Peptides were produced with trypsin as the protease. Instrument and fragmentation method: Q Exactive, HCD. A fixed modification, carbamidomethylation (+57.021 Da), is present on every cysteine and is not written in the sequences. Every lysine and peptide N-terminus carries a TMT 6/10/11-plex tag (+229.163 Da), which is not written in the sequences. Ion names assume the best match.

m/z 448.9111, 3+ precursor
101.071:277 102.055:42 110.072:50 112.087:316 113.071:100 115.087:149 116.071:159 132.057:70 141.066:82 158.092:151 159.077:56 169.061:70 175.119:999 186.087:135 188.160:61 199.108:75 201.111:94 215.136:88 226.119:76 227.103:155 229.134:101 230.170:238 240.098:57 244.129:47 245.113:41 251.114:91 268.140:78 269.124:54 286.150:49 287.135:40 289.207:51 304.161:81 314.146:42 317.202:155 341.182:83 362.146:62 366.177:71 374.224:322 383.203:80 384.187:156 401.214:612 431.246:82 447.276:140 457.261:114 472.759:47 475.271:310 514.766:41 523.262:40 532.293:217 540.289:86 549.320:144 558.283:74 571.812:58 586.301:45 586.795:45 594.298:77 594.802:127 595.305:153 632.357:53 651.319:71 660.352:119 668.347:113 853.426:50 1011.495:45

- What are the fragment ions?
  175.12: y1, 304.16: y2, 401.21: y3, 201.11: y3++, 514.77: y9++, 317.20: b1, 374.22: b2, 475.27: b3, 532.29: b4, 660.35: b5, 472.76: b7++, 158.09: y1-NH3, 286.15: y2-H2O, 287.14: y2-NH3, 383.20: y3-H2O, 384.19: y3-NH3, 540.29: y4-NH3, 668.35: y5-NH3, 853.43: y7-NH3, 1011.50: y9-NH3, 457.26: b3-H2O, 289.21: a1, 447.28: a3, 632.36: a5, 141.07: internal GT-H2O, 159.08: internal GT, 186.09: internal GQ, 199.11: internal PE-CO, 227.10: internal PE, 314.15: internal GQQ, 101.07: imm(Q), 102.06: imm(E), 112.09: imm(R-NH3), 230.17: cleaved tag

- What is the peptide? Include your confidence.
  SGTGQQRPER
Est. probability: 99%

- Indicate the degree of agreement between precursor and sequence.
  Theoretical m/z = 448.9109, thus error = +0.4 ppm.

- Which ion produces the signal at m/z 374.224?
  m/z 374.224, ion b2, the first 2 residues (SG), charge 1+.

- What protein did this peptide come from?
  Collagen alpha-1(VI) chain (COL6A1, P12109), residues 879 to 888.